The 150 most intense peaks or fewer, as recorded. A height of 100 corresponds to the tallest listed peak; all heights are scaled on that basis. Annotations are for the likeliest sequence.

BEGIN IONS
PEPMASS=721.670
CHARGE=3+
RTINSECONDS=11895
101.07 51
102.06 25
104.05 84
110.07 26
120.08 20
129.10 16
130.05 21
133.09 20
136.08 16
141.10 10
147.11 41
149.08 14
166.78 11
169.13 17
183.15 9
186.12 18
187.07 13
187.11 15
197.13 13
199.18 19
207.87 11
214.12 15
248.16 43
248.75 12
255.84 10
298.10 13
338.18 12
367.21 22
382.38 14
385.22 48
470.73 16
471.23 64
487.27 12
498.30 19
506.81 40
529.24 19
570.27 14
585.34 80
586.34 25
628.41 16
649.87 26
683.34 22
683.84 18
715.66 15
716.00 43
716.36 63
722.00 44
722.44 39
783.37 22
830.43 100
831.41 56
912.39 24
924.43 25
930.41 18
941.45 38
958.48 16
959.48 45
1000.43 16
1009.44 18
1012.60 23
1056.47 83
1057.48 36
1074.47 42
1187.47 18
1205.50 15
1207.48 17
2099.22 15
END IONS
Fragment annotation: 147.11: y1 +K, 248.16: y2 +T, 385.22: y3 +H, 498.30: y4 +I, 585.34: y5 +S, 830.43: y7 +NM, 958.48: y8 +Q, 924.43: y16++, 187.07: b2 +EG, 930.41: b8, 1074.47: b10 +SG, 1205.50: b11 +M, 129.10: y1-H2O, 367.21: y3-H2O, 941.45: y8-NH3, 470.73: y8-H2O++, 471.23: y8-NH3++, 298.10: b3-H2O, 783.37: b7-H2O, 912.39: b8-H2O, 1000.43: b9-NH3, 1056.47: b10-H2O, 102.06: a1, 715.66: precursor-H2O+++, 716.00: precursor-NH3+++, 101.07: immonium Q, 104.05: immonium M, 110.07: immonium H, 586.34: y5 13C
Suggested sequence: EGEESRLESGMQNMSIHTK (confidence 99%)
Modifications: none
Elemental formula: C86H143N27O34S2
Theoretical neutral mass: 2161.9732 Da
Taxon: Homo sapiens
Measured neutral mass: 2161.988 Da

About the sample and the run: In terms of species, the sample is from Homo sapiens. Sample conditions: material: colorectal tissue, microdissected cells (FFPE); clinical group: adenoma. Fragmentation mode: HCD.